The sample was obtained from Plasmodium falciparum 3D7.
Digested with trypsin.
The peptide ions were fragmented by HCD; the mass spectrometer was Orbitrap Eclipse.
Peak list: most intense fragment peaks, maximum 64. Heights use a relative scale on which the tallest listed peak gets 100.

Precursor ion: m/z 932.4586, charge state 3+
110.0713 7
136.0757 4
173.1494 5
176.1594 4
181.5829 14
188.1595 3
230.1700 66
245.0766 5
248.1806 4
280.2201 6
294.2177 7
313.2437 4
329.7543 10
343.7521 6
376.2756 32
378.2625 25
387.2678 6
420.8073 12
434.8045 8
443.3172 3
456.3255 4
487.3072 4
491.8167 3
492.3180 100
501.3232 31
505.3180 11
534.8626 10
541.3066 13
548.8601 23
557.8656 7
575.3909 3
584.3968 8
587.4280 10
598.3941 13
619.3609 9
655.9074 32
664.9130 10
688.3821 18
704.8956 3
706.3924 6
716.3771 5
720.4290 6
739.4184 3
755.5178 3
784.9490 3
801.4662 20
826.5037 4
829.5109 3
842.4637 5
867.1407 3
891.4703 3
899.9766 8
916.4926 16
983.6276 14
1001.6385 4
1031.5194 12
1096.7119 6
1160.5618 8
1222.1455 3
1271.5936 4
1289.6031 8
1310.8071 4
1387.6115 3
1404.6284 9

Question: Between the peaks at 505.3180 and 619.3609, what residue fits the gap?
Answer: Observed difference: 114.0429. Matching residue: asparagine (N). Residue mass: 114.0429.

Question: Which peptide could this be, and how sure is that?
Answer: [+229.1629]-K[+229.1629]VS[+79.9663]IDLVDEEDDIS[+79.9663]NEK[+229.1629]
How sure: firm, 99%

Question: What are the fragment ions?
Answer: whole tag at 230.17, int. DE at 245.08, b1++ at 294.22, b2++ at 343.75, y1+ at 376.28, b3-H3PO4++ at 378.26, b4-H3PO4++ at 434.80, y2-H2O+ at 487.31, b5-H3PO4++ at 492.32, y2+ at 505.32, b5++ at 541.31, b6-H3PO4++ at 548.86, b1+ at 587.43, b7-H3PO4++ at 598.39, y3+ at 619.36, b8-H3PO4++ at 655.91, y4-H3PO4+ at 688.38, b8++ at 704.90, b9-H3PO4++ at 720.43, b3-H3PO4+ at 755.52, b10-H3PO4++ at 784.95, y5-H3PO4+ at 801.47, b11-H3PO4++ at 842.46, b12-H3PO4++ at 899.98, y6-H3PO4+ at 916.49, b5-H3PO4+ at 983.63, y7-H3PO4+ at 1031.52, b6-H3PO4+ at 1096.71, y8-H3PO4+ at 1160.56, y9-H3PO4+ at 1289.60, b8-H3PO4+ at 1310.81, y10-H3PO4+ at 1404.63